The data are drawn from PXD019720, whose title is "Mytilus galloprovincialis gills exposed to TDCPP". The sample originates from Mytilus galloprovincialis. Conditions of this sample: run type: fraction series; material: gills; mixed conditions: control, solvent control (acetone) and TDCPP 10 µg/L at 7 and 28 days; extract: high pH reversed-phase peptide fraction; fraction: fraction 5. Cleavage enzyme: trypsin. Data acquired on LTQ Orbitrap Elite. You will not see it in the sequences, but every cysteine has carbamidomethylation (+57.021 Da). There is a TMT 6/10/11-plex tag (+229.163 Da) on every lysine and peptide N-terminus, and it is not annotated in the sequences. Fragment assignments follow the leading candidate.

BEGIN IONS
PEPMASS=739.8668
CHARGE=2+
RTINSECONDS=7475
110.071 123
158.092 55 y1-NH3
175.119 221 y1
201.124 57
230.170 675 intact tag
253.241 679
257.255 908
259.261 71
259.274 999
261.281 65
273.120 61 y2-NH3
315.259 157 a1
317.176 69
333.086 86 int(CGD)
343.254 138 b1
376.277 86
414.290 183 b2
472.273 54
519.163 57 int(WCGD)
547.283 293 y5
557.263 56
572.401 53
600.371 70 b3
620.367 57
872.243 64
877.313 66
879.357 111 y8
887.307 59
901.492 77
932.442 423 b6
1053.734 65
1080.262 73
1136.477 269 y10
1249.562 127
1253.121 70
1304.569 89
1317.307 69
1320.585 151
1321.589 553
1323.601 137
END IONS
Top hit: LAWCGDISGDR, probability 0.99
Residues the ladder does not order: C4-D6, I7-D10